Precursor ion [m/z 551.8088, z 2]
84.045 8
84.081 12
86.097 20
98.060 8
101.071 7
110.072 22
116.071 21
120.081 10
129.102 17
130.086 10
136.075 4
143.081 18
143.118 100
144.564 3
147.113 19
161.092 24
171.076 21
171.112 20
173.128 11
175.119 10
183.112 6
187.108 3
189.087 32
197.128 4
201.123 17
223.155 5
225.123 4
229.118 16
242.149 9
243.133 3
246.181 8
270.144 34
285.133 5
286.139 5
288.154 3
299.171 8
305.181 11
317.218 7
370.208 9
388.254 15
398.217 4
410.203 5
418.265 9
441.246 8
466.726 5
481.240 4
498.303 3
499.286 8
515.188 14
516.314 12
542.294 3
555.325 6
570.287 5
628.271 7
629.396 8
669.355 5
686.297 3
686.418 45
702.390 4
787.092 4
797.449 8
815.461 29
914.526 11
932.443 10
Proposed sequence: STVEGIQAAVK [confident]
Modified residues: none
Calculated monoisotopic mass: 1101.6030 Da
Mass error: +0.1 ppm
Matched intensity: 49%
Precursor neutral mass: 1101.603 Da
Residues the ladder does not order: S1-T2
Explained peaks: 84.045 immonium E-H2O, 84.081 immonium K-NH3, 86.097 immonium L/I, 101.071 immonium Q, 129.102 y1-H2O, 130.086 y1-NH3, 147.113 y1, 161.092 a2, 171.076 b2-H2O, 189.087 b2, 242.149 internal AAV, 246.181 y2, 270.144 b3-H2O, 286.139 internal VEG, 288.154 b3, 299.171 internal GIQ, 317.218 y3, 370.208 internal GIQA, 388.254 y4, 499.286 y5-NH3, 516.314 y5, 629.396 y6, 686.418 y7, 797.449 y8-H2O, 815.461 y8, 914.526 y9

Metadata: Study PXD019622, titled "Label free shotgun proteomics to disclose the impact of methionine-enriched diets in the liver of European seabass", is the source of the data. organism=Dicentrarchus labrax. Sample details: material: liver; time: 85 days of feeding. Proteins were digested with trypsin. Mass spectrometer: Q Exactive.